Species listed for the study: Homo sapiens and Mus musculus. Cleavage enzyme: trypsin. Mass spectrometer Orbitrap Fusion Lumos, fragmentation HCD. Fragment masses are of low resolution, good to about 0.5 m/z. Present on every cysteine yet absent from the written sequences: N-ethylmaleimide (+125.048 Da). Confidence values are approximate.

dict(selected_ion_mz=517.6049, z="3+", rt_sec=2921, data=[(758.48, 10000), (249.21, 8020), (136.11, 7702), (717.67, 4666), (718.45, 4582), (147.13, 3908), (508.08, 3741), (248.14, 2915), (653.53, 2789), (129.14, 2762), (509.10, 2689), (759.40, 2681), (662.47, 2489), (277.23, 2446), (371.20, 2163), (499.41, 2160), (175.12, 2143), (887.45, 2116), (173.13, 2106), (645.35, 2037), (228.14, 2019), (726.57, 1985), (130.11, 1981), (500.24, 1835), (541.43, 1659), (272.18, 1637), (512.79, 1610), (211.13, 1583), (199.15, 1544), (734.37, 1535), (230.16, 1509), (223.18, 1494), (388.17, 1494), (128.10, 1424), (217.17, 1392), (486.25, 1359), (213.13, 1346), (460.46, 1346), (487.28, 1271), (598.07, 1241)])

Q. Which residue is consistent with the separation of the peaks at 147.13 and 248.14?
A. A residue mass of 101.05, that of threonine (T), matches the observed gap of 101.01.

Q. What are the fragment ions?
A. 147.13 y1 +K, 248.14 y2 +T, 460.46 y4 +LV, 887.45 y8, 512.79 y9++ +H, 541.43 y10++ +G, 598.07 y11++ +L, 662.47 y12++ +E, 726.57 y13++ +Q, 228.14 b2 +VQ, 129.14 y1-H2O, 230.16 y2-H2O, 653.53 y12-H2O++, 211.13 b2-NH3

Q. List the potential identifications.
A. VQELGHGCAALVTK
Confidence in the match: 0.99

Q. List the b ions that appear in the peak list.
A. b2.

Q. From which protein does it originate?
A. Talin-1 (TLN1, Q9Y490, Homo sapiens), residues 1920 to 1933.

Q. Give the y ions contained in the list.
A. y1, y2, y4, y8, y9, y10, y11, y12 and y13.

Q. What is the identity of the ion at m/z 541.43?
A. The signal at m/z 541.43 corresponds to y10++, namely the last 10 residues (GHGCAALVTK), charge 2+.